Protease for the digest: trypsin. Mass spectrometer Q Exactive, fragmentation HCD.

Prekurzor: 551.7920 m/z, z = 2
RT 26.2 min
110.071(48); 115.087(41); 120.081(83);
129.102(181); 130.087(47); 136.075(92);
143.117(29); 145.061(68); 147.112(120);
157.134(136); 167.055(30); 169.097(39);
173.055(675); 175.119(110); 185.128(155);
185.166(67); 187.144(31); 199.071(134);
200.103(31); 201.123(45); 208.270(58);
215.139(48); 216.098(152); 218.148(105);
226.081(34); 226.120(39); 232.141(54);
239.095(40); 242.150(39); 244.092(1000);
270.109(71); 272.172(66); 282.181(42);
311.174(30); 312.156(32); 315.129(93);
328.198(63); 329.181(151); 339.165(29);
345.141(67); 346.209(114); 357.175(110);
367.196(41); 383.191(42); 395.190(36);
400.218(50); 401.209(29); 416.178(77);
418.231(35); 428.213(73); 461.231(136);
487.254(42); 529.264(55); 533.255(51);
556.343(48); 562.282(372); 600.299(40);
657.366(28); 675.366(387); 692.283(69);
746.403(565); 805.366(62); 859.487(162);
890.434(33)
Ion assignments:
y1+ 147.112
y2+ 218.148
y3+ 346.209
y4+ 461.231
y5+ 562.282
y6+ 675.366
y7+ 746.403
y8+ 859.487
b2+ 173.055
b3+ 244.092
b4+ 357.175
b5+ 428.213
y1-H2O+ 129.102
y1-NH3+ 130.087
y2-NH3+ 201.123
y3-H2O+ 328.198
y3-NH3+ 329.181
b3-H2O+ 226.081
b4-H2O+ 339.165
a2+ 145.061
a3+ 216.098
a5+ 400.218
int AL-CO 157.134
int AL 185.128
int IT-CO 187.144
int QA 200.103
int IT 215.139
int GAL 242.150
int DQA 315.129
int TDQ 345.141
int TDQA 416.178
First choice: N(+0.98)GALAITDQAK
Match confidence: 99%
Mods: deamidation on N1; Calculated mass: 1101.5666 Da; Backbone bonds with an ion: 9 of 10; Observed mass: 1101.569 Da; Order not shown by the fragments: N1-G2